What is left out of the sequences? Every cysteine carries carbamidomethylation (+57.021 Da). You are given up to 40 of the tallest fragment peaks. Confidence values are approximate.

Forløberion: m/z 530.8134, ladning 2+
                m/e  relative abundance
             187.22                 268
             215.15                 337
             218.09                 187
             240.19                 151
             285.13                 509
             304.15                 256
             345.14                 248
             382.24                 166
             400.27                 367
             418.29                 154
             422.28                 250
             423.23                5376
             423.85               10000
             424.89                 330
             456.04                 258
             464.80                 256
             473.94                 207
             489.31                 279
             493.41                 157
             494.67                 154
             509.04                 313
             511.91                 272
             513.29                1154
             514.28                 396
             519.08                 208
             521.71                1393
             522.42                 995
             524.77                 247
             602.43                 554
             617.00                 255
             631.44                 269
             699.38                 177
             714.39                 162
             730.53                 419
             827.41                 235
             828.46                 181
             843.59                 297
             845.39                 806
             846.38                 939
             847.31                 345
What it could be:
1) GCIKIAASLK, probability 90%
Modified residues: only the fixed ones
Chemical formula: C46H85N13O13S
Intensity explained: 14%
Backbone bonds with an ion: 6 of 9
Observed mass: 1059.612 Da
Residues whose order the peaks leave open: G1-C2, S8-K10
Assigned peaks:
ion	m/z
p-H2O^2	521.71
y6	602.43
y7	730.53
y4-H2O	400.27
y8	843.59
y5	489.31
y8^2	422.28
b2	218.09
b7	714.39
y4	418.29

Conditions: The sample under study is from Homo sapiens. Sample details: method: Orbitrap Fusion Lumos, chymotrypsin digest, CID. Proteins were subjected to digestion with chymotrypsin. Ion dissociation was performed by CID. The fragment scans are low resolution (about ±0.5 m/z).